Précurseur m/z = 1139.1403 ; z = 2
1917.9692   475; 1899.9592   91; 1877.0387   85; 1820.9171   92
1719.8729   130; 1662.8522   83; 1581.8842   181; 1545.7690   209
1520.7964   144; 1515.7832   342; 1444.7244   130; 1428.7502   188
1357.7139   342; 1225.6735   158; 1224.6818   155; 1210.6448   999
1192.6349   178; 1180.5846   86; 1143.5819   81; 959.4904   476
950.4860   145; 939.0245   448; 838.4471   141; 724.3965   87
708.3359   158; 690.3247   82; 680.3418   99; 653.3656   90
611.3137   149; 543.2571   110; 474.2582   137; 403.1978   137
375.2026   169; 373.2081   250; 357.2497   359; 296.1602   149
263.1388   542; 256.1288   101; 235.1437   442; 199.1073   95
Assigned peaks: 357.25: y3 +PIK, 1224.68: y12, 1581.88: y15 +PIF, 1877.04: y18 +PPT, 939.02: y18^2+
First choice: VISTPPTPIFPISDDVGAIPIK 60%
Another precursor seems to contribute: VYVPTGFSAFPFELLHTPEK/2 at m/z 1140.09, with 263.14: b2, 373.21: y3, 474.26: y4, 611.31: y5, 724.40: y6, 1210.64: y10, 1357.71: y11, 1428.75: y12, 1515.78: y13, 1662.85: y14, 1719.87: y15, 1820.92: y16, 1917.97: y17

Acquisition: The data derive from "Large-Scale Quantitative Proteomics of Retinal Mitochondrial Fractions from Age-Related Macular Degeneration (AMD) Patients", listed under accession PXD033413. Biological source: Homo sapiens. Experimental condition: material: retinal pigment epithelium, organelle-enriched fraction; clinical group: no AMD (Minnesota Grading System stage 1). Protease for the digest: trypsin. MS instrument: Orbitrap Fusion Lumos.